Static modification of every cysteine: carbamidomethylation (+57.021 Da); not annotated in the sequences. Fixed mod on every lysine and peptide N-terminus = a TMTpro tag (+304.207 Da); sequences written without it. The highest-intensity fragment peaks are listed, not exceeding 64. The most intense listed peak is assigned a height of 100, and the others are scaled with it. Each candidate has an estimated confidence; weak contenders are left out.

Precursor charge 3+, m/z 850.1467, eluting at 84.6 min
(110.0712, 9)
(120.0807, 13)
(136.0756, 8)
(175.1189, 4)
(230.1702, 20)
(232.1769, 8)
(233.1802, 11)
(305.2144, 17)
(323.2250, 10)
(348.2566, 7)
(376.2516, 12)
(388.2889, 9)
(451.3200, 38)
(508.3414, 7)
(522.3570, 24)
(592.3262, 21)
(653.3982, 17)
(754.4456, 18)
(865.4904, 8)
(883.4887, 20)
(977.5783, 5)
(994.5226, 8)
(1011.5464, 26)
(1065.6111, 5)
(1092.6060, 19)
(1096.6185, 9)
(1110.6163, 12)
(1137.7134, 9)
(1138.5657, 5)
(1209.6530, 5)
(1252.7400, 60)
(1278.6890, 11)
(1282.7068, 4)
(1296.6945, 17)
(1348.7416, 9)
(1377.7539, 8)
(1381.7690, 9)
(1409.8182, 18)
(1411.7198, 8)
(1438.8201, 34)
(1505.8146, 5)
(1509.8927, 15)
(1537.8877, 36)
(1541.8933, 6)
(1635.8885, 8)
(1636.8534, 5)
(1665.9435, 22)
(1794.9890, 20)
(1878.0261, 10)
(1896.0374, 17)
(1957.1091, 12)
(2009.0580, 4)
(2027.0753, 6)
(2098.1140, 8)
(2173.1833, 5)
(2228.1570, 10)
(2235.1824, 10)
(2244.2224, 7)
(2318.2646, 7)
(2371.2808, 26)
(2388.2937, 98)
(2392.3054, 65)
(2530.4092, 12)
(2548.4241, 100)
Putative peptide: ATDLKDWVQETMAK (confidence 99%)
Modified residues: only the fixed ones
Intensity explained: 59%
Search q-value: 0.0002
From protein: Haptoglobin (Hp, P06866)
Organism: Rattus norvegicus
Observed mass: 2547.418 Da
Peak annotations: precursor 2548.4241 | b_6 1252.7400 | y_1 451.3200 | b_8 1537.8877 | b_7 1438.8201 | y_6 1011.5464 | y_2 522.3570 | b_9 1665.9435 | b_3 592.3262 | y_5 883.4887 | b_10 1794.9890 | y_7-18 1092.6060 | y_4 754.4456 | y_8 1296.6945 | y_3 653.3982 | cleaved tag 305.2144 | b_11 1896.0374 | a_8 1509.8927 | y_7 1110.6163 | y_11 1957.1091 | b_1 376.2516 | y_8-18 1278.6890 | b_11-18 1878.0261 | b_5 1137.7134 | b_13 2098.1140 | y_6-17 994.5226 | y_9 1411.7198 | a_1 348.2566 | b_12 2027.0753 | y_13 2173.1833 | b_12-18 2009.0580

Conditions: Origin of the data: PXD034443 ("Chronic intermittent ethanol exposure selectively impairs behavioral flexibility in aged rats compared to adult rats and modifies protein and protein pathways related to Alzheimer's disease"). The sample was prepared from Rattus norvegicus. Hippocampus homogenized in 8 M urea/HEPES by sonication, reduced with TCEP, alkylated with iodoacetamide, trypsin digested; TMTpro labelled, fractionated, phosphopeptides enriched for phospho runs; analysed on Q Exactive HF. Sample details: material: hippocampus; time: aged (70 weeks old at start); tmt mix: ethanol gavage and water gavage rats; fraction: 12. Digestion of the proteins employed trypsin. Analysis was carried out on Q Exactive HF.